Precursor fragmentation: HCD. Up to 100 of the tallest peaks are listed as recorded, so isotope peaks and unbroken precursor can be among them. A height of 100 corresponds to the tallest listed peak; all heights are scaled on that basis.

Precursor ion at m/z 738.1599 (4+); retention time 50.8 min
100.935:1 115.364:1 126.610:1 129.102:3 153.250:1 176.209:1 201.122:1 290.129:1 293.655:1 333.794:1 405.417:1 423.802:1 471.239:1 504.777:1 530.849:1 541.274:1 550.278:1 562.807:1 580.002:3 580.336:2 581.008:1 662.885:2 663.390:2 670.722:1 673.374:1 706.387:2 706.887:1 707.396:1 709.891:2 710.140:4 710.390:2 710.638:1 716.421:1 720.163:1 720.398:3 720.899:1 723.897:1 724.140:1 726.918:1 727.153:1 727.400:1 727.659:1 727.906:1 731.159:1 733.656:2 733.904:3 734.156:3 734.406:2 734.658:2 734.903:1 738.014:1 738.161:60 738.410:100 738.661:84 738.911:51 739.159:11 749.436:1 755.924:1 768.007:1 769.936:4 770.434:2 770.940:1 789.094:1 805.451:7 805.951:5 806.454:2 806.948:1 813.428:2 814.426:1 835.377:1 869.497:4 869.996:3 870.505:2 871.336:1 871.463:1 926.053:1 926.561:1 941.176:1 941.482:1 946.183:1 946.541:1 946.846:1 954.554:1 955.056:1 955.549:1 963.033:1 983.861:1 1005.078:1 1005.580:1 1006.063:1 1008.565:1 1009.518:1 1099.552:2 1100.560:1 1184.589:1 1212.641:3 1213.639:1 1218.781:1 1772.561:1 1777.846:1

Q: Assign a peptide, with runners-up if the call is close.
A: ISVREPMQTGIKAVDSLVPIGRGQREL (near certain)

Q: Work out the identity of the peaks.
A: 662.885 [y(12)++]; 720.398 [y(13)++]; 769.936 [y(14)++]; 805.451 [y(15)++]; 869.497 [y(16)++]; 580.002 [y(16)+++]; 926.053 [y(17)++]; 954.554 [y(18)++]; 1005.078 [y(19)++]; 789.094 [y(22)+++]; 946.183 [y(26)+++]; 709.891 [y(26)++++]; 201.122 [b(2)]; 813.428 [b(7)]; 941.482 [b(8)]; 471.239 [b(8)++]; 1099.552 [b(10)]; 550.278 [b(10)++]; 1212.641 [b(11)]; 706.387 [b(13)++]; 755.924 [b(14)++]; 963.033 [b(18)++]; 1008.565 [y(9)-NH3]; 504.777 [y(9)-NH3++]; 541.274 [b(10)-H2O++]; 733.656 [p-H2O++++]; 733.904 [p-NH3++++]; 738.161 [p++++]; 580.336 [y(16)+++ isotope]; 663.390 [y(12)++ isotope]; 706.887 [b(13)++ isotope]; 710.140 [y(26)++++ isotope]; 710.390 [y(26)++++ 2nd isotope]; 710.638 [y(26)++++ 3rd isotope]; 720.899 [y(13)++ isotope]; 734.156 [p-NH3++++ isotope]; 734.406 [p-NH3++++ 2nd isotope]; 734.658 [p-NH3++++ 3rd isotope]; 738.410 [p++++ isotope]; 738.661 [p++++ 2nd isotope]; 738.911 [p++++ 3rd isotope]; 770.434 [y(14)++ isotope]; 770.940 [y(14)++ 2nd isotope]; 805.951 [y(15)++ isotope]; 806.454 [y(15)++ 2nd isotope]; 814.426 [b(7) isotope]; 869.996 [y(16)++ isotope]; 870.505 [y(16)++ 2nd isotope]; 926.561 [y(17)++ isotope]; 955.056 [y(18)++ isotope]; 1005.580 [y(19)++ isotope]; 1100.560 [b(10) isotope]; 1213.639 [b(11) isotope]